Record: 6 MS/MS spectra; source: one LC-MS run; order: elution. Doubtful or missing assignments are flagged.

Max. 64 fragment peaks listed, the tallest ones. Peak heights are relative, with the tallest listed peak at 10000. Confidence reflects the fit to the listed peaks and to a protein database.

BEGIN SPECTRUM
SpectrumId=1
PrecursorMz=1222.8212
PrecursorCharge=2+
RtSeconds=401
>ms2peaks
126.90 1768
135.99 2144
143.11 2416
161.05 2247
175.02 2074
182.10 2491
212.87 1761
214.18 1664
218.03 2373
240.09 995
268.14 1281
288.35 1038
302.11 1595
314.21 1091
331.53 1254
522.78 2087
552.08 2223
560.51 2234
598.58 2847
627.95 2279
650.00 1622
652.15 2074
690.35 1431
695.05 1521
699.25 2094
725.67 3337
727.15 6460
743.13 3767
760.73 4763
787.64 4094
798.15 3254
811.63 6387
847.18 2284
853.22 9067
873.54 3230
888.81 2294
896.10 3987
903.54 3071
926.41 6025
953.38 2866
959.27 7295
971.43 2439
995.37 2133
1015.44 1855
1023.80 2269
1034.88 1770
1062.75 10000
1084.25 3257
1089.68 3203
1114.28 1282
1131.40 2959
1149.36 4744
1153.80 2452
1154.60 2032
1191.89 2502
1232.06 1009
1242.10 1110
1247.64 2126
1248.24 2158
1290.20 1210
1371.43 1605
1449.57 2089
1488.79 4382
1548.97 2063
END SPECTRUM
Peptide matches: no confident match

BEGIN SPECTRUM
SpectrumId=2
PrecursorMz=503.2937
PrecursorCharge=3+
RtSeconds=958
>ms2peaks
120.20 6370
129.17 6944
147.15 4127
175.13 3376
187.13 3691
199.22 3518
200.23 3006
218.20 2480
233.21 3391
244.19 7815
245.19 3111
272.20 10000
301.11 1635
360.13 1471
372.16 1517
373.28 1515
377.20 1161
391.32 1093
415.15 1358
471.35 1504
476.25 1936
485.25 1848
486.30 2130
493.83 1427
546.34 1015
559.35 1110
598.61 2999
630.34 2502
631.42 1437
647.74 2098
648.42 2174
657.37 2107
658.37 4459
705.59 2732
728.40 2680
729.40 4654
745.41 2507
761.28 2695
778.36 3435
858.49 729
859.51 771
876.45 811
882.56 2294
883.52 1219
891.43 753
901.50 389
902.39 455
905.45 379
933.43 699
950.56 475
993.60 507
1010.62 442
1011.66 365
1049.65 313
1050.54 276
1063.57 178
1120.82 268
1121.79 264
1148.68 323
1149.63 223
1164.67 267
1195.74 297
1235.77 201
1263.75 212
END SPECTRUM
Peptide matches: unknown

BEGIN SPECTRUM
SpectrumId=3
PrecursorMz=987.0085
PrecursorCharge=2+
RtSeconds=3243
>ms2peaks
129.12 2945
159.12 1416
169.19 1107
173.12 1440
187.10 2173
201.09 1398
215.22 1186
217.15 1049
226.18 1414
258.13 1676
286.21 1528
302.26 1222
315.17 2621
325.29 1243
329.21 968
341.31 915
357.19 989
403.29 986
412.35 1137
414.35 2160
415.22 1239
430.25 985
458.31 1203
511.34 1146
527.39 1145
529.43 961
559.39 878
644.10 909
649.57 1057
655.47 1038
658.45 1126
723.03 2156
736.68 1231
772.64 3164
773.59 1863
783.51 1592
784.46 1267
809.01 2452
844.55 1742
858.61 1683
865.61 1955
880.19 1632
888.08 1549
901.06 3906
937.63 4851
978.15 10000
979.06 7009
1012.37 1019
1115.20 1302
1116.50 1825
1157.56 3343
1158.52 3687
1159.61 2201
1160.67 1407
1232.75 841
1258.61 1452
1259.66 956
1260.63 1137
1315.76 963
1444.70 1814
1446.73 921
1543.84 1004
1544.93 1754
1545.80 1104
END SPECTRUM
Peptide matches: unknown

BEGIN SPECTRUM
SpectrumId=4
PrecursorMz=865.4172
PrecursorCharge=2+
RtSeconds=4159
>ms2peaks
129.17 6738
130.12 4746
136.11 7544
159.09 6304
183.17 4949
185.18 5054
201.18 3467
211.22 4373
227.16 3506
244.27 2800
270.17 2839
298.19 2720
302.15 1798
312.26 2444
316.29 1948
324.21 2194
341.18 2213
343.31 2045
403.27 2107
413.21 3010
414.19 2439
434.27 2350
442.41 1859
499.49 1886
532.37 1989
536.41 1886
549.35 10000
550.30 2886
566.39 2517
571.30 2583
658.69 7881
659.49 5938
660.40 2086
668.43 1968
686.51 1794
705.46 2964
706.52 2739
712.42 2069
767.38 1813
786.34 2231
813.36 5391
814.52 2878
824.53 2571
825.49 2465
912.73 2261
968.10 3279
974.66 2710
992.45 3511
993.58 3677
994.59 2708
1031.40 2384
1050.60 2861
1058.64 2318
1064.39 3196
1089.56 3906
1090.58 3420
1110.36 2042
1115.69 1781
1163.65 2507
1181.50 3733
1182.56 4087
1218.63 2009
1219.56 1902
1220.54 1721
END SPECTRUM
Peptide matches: no confident match

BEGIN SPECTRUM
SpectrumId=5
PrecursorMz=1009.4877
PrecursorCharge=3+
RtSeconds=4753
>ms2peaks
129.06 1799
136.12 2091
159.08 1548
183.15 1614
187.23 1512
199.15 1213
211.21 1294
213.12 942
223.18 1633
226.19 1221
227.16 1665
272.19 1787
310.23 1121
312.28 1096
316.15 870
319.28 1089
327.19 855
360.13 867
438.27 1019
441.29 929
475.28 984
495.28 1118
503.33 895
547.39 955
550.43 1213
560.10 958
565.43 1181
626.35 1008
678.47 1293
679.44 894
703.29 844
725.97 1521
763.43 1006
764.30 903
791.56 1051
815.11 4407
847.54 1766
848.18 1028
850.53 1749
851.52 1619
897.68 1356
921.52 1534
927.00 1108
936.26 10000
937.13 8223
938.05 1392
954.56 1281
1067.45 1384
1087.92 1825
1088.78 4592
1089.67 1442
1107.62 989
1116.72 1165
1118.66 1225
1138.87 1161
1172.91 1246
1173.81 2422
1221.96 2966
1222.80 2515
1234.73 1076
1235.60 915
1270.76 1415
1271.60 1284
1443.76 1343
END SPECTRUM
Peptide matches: no confident match

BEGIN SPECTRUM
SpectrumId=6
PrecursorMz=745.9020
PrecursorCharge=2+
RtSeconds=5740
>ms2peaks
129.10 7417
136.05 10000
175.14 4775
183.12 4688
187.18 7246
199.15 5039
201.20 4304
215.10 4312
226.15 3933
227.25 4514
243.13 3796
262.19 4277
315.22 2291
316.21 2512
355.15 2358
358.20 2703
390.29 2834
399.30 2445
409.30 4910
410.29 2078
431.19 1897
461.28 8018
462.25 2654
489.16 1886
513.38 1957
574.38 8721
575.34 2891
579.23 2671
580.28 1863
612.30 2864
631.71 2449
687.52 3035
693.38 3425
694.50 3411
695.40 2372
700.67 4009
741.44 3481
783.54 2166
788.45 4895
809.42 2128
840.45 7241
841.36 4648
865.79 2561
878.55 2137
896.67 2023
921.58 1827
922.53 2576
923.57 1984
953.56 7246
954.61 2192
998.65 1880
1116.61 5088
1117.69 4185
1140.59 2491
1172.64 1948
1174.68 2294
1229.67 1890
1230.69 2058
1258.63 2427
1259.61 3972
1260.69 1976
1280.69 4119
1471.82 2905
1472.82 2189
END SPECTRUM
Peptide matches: not identified

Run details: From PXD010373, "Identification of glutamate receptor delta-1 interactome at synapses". Origin (species): Mus musculus. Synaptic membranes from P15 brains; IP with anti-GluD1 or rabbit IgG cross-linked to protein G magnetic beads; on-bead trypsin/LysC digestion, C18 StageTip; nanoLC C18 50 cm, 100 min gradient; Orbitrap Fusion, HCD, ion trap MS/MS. Experimental condition: strain: Swiss; material: brain synaptic membrane fraction; time: postnatal day 15; extract: immunoprecipitation, on-bead tryptic digest. Proteolytic enzyme: trypsin. Fragmentation: HCD; instrument: Orbitrap Fusion Lumos. MS2 resolution: low (0.5 m/z tolerance).